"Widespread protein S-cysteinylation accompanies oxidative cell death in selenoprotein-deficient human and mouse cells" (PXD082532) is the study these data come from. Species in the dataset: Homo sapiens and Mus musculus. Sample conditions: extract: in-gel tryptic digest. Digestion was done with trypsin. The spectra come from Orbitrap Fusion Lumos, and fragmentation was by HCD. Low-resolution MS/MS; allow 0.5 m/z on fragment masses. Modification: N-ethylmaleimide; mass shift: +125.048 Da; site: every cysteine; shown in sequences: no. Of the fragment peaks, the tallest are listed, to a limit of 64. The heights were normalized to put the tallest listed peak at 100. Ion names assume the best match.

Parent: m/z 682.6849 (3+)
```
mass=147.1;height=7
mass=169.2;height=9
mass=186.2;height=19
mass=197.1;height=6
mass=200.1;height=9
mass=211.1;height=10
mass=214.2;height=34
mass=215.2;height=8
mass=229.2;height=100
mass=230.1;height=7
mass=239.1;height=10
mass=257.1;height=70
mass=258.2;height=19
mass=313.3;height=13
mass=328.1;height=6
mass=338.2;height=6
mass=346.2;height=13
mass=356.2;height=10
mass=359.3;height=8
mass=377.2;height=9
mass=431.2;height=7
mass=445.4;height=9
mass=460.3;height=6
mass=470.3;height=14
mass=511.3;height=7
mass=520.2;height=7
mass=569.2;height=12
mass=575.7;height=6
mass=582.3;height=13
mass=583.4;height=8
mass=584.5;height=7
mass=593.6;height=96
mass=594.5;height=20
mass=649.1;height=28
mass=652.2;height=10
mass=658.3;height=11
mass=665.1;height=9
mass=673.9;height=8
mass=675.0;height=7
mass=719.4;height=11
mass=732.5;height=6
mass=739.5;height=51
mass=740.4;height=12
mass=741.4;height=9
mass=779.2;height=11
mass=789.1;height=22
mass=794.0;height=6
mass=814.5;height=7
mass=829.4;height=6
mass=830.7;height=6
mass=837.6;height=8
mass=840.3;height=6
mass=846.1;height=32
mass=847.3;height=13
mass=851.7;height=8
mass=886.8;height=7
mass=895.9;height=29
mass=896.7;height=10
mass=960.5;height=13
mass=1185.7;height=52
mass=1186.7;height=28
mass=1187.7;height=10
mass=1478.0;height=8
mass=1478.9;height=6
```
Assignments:
- 147.1: y1 +K
- 346.2: y3 +AQ
- 445.4: y4 +V
- 582.3: y5 +H
- 719.4: y6 +H
- 960.5: y8 +LQ
- 1185.7: y10 +PQ
- 593.6: y10(2+)
- 658.3: y11(2+) +E
- 739.5: y12(2+) +Y
- 789.1: y13(2+) +V
- 846.1: y14(2+) +N
- 895.9: y15(2+) +V
- 257.1: b2 +[Acetyl]-DV
- 356.2: b3 +V
- 470.3: b4 +N
- 569.2: b5 +V
- 732.5: b6 +Y
- 431.2: b7(2+) +E
- 829.4: y7-18
- 649.1: y11-18(2+)
- 239.1: b2-18
- 338.2: b3-18
- 229.2: a2
- 1186.7: y10 iso1
Peptide call: [Acetyl]-DVVNVYEPQLQHHVAQK, more likely than not
Observed mass: 2045.033 Da